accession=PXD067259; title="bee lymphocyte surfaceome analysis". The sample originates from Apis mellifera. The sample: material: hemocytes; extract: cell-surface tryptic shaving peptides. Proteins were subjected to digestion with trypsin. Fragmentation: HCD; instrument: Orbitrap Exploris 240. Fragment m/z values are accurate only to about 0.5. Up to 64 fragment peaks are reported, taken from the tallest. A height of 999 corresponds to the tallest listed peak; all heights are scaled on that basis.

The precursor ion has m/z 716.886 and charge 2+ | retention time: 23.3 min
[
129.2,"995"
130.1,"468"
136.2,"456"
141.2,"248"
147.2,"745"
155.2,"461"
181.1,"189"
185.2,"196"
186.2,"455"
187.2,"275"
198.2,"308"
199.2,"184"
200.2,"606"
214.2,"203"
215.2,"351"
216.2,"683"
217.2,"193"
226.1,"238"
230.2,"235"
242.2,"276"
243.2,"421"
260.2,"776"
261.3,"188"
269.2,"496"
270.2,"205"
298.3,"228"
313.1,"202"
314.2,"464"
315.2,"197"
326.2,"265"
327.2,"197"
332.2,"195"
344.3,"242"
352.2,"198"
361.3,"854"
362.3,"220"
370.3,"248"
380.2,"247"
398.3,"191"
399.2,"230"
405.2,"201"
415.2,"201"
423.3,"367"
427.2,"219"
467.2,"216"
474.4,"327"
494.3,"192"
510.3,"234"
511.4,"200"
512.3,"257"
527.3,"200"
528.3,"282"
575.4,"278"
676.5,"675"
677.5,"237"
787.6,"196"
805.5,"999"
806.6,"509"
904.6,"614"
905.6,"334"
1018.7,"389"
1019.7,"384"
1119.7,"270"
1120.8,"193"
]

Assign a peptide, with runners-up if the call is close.
AGANTNVETTLTLK (very strong, 99%)

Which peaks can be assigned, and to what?
b2 or y1-H2O: 129.2
y1: 147.2
b3: 200.2
y2-H2O: 242.2
y2: 260.2
b4: 314.2
y3-NH3: 344.3
y3: 361.3
y3+i: 362.3
b5-NH3: 398.3
b5: 415.2
y4: 474.4
b6-NH3: 512.3
y5: 575.4
y6: 676.5
y6+i: 677.5
y7-H2O: 787.6
y7: 805.5
y7+i: 806.6
y8: 904.6
y8+i: 905.6
y9: 1018.7
y10: 1119.7
y10+i: 1120.8

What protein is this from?
Apolipophorins (LOC408961, A0A7M7SQ18), residues 251 to 264.

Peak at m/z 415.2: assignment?
The identity of the m/z 415.2 peak is b5: the first 5 residues (AGANT), charge 1+.